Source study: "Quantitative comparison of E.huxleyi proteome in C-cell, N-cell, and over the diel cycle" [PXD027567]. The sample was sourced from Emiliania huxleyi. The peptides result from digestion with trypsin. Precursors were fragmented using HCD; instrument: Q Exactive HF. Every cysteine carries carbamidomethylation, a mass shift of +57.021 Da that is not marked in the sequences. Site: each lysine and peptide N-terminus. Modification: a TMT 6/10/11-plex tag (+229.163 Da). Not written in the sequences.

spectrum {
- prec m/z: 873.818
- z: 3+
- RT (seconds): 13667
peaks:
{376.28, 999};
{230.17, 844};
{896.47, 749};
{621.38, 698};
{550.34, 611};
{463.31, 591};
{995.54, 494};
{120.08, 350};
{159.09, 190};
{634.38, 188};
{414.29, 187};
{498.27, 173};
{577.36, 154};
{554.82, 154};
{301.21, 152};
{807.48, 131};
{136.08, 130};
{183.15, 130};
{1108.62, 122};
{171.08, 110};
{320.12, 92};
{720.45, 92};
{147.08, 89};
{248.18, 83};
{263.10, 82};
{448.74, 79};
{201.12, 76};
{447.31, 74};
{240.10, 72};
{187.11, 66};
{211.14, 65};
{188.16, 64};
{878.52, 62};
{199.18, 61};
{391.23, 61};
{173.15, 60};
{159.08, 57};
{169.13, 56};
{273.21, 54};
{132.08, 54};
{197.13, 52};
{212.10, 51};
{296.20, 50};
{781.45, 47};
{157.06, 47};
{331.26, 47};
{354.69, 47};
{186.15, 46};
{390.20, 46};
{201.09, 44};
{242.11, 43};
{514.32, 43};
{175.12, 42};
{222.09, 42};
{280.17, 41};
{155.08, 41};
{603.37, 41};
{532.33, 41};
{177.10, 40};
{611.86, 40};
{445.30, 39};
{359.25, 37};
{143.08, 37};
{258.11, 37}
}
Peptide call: ALYGFDVLLSSSTSAASVASSK
Confidence: confident
Chemical formula: C111[13C]8H193N25[15N]2O38
Monoisotopic mass: 2618.4209 Da
Bond coverage: 15 of 21
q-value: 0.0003
Measured neutral mass: 2618.432 Da
Order not fixed by the main ion series: L9-A15
Fragment ions: 120.08 (imm. F) | 136.08 (imm. Y) | 143.08 (internal-AA) | 159.08 (internal-SA) | 187.11 (internal-SV) | 201.12 (internal-LS) | 230.17 (cleaved tag) | 263.10 (internal-FD) | 273.21 (a1+) | 301.21 (b1+) | 320.12 (internal-GFD) | 359.25 (y1-NH3+) | 376.28 (y1+) | 414.29 (b2+) | 445.30 (y2-H2O+) | 463.31 (y2+) | 532.33 (y3-H2O+) | 550.34 (y3+) | 577.36 (b3+) | 603.37 (y4-H2O+) | 621.38 (y4+) | 634.38 (b4+) | 720.45 (y5+) | 781.45 (b5+) | 807.48 (y6+) | 878.52 (y7+) | 896.47 (b6+) | 995.54 (b7+) | 1108.62 (b8+)